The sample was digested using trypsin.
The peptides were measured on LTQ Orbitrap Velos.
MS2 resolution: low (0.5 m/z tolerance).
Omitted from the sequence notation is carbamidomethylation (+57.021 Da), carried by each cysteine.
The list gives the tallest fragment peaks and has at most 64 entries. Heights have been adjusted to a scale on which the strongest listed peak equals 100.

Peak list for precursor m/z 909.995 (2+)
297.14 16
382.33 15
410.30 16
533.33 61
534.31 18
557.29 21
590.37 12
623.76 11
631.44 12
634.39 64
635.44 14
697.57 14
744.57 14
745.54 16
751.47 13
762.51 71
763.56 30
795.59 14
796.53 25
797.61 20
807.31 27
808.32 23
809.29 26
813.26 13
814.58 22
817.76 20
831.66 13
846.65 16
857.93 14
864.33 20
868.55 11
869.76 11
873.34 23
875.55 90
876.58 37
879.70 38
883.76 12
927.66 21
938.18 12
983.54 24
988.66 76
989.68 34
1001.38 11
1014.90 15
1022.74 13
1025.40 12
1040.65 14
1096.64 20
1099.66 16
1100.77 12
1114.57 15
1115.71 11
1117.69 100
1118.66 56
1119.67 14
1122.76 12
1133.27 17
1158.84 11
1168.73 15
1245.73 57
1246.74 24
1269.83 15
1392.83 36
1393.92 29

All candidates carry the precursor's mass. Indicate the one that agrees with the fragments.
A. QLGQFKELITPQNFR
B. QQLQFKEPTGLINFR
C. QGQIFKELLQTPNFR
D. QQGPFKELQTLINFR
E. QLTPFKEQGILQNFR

C - QGQIFKELLQTPNFR.

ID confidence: 0.99
Identified fragments:
m/z 533.33: y4
m/z 634.39: y5
m/z 762.51: y6
m/z 875.55: y7
m/z 988.66: y8
m/z 1117.69: y9
m/z 1245.73: y10
m/z 1392.83: y11
m/z 817.76: y13(2+)
m/z 1099.66: y9-H2O
m/z 297.14: b3-NH3
m/z 410.30: b4-NH3
m/z 557.29: b5-NH3
m/z 1040.65: b9-NH3
m/z 1168.73: b10-NH3
m/z 1269.83: b11-NH3
m/z 534.31: y4 isotope
m/z 635.44: y5 isotope
m/z 763.56: y6 isotope
m/z 876.58: y7 isotope
m/z 989.68: y8 isotope
m/z 1100.77: y9-H2O isotope
m/z 1118.66: y9 isotope
m/z 1246.74: y10 isotope
m/z 1393.92: y11 isotope